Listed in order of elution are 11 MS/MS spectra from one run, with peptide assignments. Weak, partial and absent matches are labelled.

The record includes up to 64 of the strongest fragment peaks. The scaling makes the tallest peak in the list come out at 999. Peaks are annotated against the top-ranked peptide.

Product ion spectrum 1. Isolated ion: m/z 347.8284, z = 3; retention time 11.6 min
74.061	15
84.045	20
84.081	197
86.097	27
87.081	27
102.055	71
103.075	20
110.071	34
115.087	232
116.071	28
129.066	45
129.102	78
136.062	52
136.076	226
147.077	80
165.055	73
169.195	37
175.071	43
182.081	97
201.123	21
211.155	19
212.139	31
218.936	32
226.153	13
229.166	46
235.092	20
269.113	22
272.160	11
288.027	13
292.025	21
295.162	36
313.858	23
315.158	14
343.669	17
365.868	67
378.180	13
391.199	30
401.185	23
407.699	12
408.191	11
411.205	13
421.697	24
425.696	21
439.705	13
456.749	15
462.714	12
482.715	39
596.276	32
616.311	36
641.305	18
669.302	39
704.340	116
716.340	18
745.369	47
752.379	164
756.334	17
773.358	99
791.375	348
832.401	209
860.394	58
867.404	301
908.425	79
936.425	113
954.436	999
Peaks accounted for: 182.081 y1, 269.113 y2, 596.276 y5, 752.379 y6, 867.404 y7, 954.436 y8, 175.071 b2, 716.340 b6, 773.358 b7, 860.394 b8, 425.696 y7-NH3++, 936.425 y8-H2O, 756.334 b7-NH3, 378.180 b7-H2O++, 421.697 b8-H2O++, 147.077 a2, 745.369 a7, 832.401 a8, 136.076 imm(Y)
Leading candidate: SSDRNRGSY - 0.99
PTMs: none
Molecular formula: C40H64N16O17
Mass error: -0.2 ppm
Intensity explained: 55%
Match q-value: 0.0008

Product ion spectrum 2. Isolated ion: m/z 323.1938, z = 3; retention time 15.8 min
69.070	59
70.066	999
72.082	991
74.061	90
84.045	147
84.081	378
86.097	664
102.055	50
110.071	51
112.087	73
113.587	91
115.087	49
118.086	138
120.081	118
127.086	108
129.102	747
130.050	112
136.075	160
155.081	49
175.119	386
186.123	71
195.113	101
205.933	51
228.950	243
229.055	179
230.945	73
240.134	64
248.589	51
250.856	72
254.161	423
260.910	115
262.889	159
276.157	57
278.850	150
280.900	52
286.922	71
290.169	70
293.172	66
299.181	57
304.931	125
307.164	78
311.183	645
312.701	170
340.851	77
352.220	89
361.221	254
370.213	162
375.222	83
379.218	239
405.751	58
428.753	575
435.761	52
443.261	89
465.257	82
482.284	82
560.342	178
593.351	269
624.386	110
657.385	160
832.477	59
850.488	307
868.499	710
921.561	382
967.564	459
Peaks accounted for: 118.086 y1, 375.222 y3, 560.342 y5, 657.385 y6, 254.161 b2, 311.183 b3, 465.257 b5, 593.351 b6, 361.221 b7++, 850.488 b8, 293.172 b3-H2O, 352.220 b7-H2O++, 832.477 b8-H2O, 967.564 precursor, 443.261 internal-GKKE, 70.066 imm(P), 72.082 imm(V), 84.045 imm(E-H2O), 84.081 imm(K-NH3), 102.055 imm(E), 112.087 imm(R-NH3)
Leading candidate: RPGPGKKEV - 0.99
PTMs: none
Molecular formula: C42H74N14O12
Mass error: -1.5 ppm
Intensity explained: 45%
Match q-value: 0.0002

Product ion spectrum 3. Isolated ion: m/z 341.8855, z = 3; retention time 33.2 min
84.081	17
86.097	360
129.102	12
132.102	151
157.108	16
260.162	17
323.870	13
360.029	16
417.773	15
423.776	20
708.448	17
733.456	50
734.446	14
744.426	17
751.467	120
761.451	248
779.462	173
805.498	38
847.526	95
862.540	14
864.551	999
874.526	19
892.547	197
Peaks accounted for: 132.102 y1, 779.462 b7, 892.547 b8, 761.451 b7-H2O, 874.526 b8-H2O, 751.467 a7, 864.551 a8, 84.081 imm(K-NH3), 86.097 imm(L/I)
Leading candidate: RPKRPGSLL - 0.90
PTMs: none
Molecular formula: C45H82N16O11
Mass error: -0.2 ppm
Intensity explained: 87%
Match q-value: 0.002

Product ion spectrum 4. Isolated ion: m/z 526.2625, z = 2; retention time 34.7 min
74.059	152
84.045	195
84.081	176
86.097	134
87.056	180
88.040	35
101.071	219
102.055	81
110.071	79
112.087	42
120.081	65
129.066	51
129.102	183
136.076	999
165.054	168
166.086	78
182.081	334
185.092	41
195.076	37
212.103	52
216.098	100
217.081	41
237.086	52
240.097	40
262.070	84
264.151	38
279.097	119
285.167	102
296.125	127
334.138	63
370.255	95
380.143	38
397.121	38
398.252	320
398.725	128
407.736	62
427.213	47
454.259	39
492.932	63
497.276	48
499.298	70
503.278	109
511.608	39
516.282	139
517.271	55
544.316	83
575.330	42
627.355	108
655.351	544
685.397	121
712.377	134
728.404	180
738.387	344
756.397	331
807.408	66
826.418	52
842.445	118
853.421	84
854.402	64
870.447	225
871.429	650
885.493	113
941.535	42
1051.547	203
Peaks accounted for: 182.081 y1, 296.125 y2, 285.167 b2, 398.252 b3, 264.151 b4++, 655.351 b5, 756.397 b6, 870.447 b7, 279.097 y2-NH3, 380.143 y3-NH3, 738.387 b6-H2O, 853.421 b7-NH3, 427.213 b7-NH3++, 370.255 a3, 627.355 a5, 728.404 a6, 842.445 a7, 216.098 internal-TN, 74.059 imm(T), 84.045 imm(E-H2O), 86.097 imm(L/I), 87.056 imm(N), 101.071 imm(Q), 102.055 imm(E), 112.087 imm(R-NH3), 136.076 imm(Y)
Leading candidate: RQLEQTNY - 0.99
PTMs: none
Molecular formula: C44H70N14O16
Mass error: +1.0 ppm
Intensity explained: 59%
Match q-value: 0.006

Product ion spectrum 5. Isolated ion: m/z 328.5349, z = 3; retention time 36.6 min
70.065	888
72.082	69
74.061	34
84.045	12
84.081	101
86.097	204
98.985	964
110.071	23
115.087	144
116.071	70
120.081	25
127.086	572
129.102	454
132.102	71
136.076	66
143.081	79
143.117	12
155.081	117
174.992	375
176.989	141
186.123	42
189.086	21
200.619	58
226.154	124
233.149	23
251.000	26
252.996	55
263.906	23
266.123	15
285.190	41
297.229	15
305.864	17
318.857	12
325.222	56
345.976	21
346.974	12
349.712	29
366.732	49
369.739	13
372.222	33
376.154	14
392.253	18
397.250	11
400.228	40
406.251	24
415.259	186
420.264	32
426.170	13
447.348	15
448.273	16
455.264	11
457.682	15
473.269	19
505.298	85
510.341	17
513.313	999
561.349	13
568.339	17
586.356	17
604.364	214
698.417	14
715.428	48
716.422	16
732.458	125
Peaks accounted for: 132.102 y1, 233.149 y2, 448.273 y4, 505.298 y5, 604.364 y6, 732.458 y7, 366.732 y7++, 415.259 y8++, 155.081 b2, 586.356 y6-H2O, 715.428 y7-NH3, 406.251 y8-H2O++, 127.086 a2, 285.190 internal-KVG, 325.222 internal-PKV, 372.222 internal-VGKS, 510.341 internal-PKVGK, 70.065 imm(P), 72.082 imm(V), 74.061 imm(T), 84.081 imm(K-NH3), 86.097 imm(L/I)
Leading candidate: GPPKVGKSTL - 0.99
PTMs: none
Molecular formula: C44H78N12O13
Mass error: +1.8 ppm
Intensity explained: 42%
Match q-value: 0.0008

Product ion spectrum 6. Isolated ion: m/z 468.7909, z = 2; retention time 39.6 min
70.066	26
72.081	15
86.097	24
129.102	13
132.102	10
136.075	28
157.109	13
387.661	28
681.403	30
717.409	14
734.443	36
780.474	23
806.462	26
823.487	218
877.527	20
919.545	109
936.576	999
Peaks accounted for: 132.102 y1, 681.403 y7, 780.474 y8, 734.443 b7, 717.409 b7-NH3, 936.576 precursor, 70.066 imm(P), 72.081 imm(V), 86.097 imm(L/I)
Leading candidate: RVGPPARAL - 0.90
PTMs: none
Molecular formula: C41H73N15O10
Mass error: +0.8 ppm
Intensity explained: 72%
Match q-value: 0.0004

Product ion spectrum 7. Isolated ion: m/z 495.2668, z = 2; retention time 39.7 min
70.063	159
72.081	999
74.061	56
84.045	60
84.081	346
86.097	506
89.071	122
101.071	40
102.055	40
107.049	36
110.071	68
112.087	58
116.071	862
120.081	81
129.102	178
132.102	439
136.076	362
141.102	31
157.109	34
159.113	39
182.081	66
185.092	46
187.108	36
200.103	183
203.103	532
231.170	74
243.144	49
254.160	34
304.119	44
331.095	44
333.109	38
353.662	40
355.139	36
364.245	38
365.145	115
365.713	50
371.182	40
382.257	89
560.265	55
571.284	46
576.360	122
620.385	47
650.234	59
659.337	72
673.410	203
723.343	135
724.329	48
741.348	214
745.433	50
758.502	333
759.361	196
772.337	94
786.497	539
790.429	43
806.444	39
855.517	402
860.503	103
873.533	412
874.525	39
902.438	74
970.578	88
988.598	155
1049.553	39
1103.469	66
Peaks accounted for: 132.102 y1, 231.170 y2, 790.429 y7, 200.103 b2, 571.284 b5, 759.361 b7, 741.348 b7-H2O, 371.182 b7-H2O++, 72.081 imm(V), 74.061 imm(T), 84.045 imm(E-H2O), 84.081 imm(K-NH3), 86.097 imm(L/I), 101.071 imm(Q), 102.055 imm(E)
Leading candidate: AQNKETSVL - 0.95
PTMs: none
Molecular formula: C41H72N12O16
Mass error: +0.1 ppm
Intensity explained: 34%
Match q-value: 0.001

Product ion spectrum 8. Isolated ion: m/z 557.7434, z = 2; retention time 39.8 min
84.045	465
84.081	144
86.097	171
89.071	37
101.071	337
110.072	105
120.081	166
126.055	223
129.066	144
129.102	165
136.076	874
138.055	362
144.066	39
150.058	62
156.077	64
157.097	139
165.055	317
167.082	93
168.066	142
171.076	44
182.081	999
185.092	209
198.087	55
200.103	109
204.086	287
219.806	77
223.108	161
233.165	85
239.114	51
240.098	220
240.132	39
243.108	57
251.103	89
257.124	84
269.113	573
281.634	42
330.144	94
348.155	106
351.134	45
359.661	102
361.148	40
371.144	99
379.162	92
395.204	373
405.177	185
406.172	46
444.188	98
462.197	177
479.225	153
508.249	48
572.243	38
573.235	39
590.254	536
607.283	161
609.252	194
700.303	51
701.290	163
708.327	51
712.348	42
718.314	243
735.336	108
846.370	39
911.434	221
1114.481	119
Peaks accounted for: 182.081 y1, 269.113 y2, 185.092 b2, 348.155 b3, 405.177 b4, 462.197 b5, 590.254 b6, 718.314 b7, 846.370 b8, 251.103 y2-H2O, 379.162 y3-H2O, 167.082 b2-H2O, 330.144 b3-H2O, 444.188 b5-H2O, 572.243 b6-H2O, 573.235 b6-NH3, 700.303 b7-H2O, 701.290 b7-NH3, 157.097 a2, 1114.481 precursor, 243.108 internal-GGQ, 257.124 internal-QQ, 406.172 internal-YGGQ, 84.045 imm(Q-NH3), 101.071 imm(Q), 136.076 imm(Y)
Leading candidate: PSYGGQQQSY - 0.99
PTMs: none
Molecular formula: C48H67N13O18
Mass error: -0.4 ppm
Intensity explained: 55%
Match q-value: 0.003

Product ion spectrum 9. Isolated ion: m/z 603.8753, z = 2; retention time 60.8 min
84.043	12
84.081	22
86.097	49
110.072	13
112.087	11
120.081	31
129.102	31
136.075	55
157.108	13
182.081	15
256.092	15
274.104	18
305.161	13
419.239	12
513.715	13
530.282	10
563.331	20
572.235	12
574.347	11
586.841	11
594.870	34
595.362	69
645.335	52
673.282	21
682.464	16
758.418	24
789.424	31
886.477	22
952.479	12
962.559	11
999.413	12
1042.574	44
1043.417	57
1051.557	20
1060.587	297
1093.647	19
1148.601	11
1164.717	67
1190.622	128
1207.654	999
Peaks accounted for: 682.464 y6, 962.559 b8, 789.424 b7-NH3, 594.870 precursor-H2O++, 595.362 precursor-NH3++, 86.097 imm(L/I), 112.087 imm(R-NH3)
Leading candidate: RPRDALPRLL - 0.60
Likely co-fragmented peptide: RVYPELQRF, charge 2, m/z 604.33; its peaks: 419.239 b3, 563.331 y4, 645.335 b5, 758.418 b6, 886.477 b7, 1042.574 b8, 1051.557 y8

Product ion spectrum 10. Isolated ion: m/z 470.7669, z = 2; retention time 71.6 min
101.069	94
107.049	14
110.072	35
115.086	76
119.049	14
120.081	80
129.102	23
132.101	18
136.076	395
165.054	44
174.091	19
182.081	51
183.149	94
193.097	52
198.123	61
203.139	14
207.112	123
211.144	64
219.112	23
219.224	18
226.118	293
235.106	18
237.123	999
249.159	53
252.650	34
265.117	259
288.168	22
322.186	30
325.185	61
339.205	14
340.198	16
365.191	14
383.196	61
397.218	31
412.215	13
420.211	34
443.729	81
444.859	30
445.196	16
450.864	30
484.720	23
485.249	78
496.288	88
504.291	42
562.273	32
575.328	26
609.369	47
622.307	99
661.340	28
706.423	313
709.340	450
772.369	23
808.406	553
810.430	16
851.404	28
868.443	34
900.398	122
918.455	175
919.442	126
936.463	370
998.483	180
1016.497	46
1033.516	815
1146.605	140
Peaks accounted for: 132.101 y1, 203.139 y2, 340.198 y3, 397.218 y4, 496.288 y5, 609.369 y6, 706.423 y7, 235.106 b2, 207.112 a2, 110.072 imm(H), 136.076 imm(Y)
Leading candidate: AYPLVGHAL - 0.99
PTMs: none
Molecular formula: C45H69N11O11
Mass error: +1.5 ppm
Intensity explained: 15%
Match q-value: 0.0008
Likely co-fragmented peptide: TYLPQVSHYRF, charge 3, m/z 470.91; its peaks: 265.117 b2, 322.186 y2, 485.249 y3, 622.307 y4, 709.340 y5, 808.406 y6, 936.463 y7, 1033.516 y8, 1146.605 y9

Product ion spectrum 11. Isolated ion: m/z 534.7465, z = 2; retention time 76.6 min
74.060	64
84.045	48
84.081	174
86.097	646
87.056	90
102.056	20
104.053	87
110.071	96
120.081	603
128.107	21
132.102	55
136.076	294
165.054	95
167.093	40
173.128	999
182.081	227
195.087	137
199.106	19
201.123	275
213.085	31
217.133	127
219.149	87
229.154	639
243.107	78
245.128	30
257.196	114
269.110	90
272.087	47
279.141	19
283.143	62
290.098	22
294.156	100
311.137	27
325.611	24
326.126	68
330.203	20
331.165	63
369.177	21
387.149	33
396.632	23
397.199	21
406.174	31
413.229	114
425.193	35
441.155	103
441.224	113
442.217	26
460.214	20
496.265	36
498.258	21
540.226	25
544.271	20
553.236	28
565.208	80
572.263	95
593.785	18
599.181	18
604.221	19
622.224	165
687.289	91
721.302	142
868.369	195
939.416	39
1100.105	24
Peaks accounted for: 182.081 y1, 565.208 y4, 622.224 y5, 721.302 y6, 868.369 y7, 201.123 b2, 604.221 y5-H2O, 173.128 a2, 167.093 internal-GH-CO, 195.087 internal-GH, 294.156 internal-VGH, 326.126 internal-GHM, 425.193 internal-VGHM, 441.155 internal-GHMD, 441.224 internal-FVGH, 86.097 imm(L/I), 104.053 imm(M), 110.071 imm(H), 120.081 imm(F), 136.076 imm(Y)
Leading candidate: SLFVGHMDY - 0.99
PTMs: none
Molecular formula: C49H69N11O14S
Mass error: +3.6 ppm
Intensity explained: 62%
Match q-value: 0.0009

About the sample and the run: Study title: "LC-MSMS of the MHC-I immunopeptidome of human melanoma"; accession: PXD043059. Sample origin: Homo sapiens. Recorded for this sample: extract: MHC class I immunoprecipitated peptides. Note that the peptides were measured with no protease digestion. MS/MS acquired on orbitrap.